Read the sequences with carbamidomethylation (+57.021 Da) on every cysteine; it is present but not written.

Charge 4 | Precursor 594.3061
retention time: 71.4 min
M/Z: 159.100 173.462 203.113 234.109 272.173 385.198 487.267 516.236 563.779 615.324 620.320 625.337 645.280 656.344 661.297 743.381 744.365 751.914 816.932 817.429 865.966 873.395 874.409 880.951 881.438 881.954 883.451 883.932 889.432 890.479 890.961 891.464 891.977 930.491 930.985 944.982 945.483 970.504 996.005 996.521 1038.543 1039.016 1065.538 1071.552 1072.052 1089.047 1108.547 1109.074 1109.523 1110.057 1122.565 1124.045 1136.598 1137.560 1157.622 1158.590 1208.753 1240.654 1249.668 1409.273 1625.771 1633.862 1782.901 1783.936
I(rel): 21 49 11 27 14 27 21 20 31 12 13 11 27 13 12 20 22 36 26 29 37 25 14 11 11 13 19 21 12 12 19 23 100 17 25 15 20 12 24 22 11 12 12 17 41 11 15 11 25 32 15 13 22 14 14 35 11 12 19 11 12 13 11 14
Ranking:
1. ESRPQQQPPALRPEVEMEPR - 99%
PTMs: none; Calculated monoisotopic mass: 2373.1859 Da; Neutral mass: 2373.195 Da
Ions assigned: 159.10 (z1), 234.11 (c2), 272.17 (y2), 385.20 (z3), 487.27 (c4), 516.24 (z4), 563.78 (z9++), 615.32 (c5), 620.32 (z10++), 625.34 (c11++), 645.28 (z5), 661.30 (y5), 743.38 (c6), 751.91 (c13++), 816.93 (z14++), 817.43 (z14++ isotope), 865.97 (c15++), 873.40 (z7), 880.95 (z15++), 930.49 (c16++), 930.99 (c16++ isotope), 944.98 (z16++), 945.48 (z16++ isotope), 996.01 (c17++), 1065.54 (c9), 1071.55 (z18++), 1072.05 (z18++ isotope), 1109.07 (c19++), 1136.60 (c10), 1249.67 (c11)

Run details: Sample source (organism): Mus musculus. Sample conditions: run type: fraction series; strain: C57BL/6; material: cerebellum; extract: synaptosome fraction; treatment: DSSO cross-linking; fraction: SCX fraction 18. The digesting enzyme was trypsin. MS/MS on LTQ Orbitrap Elite, fragmentation by ETD.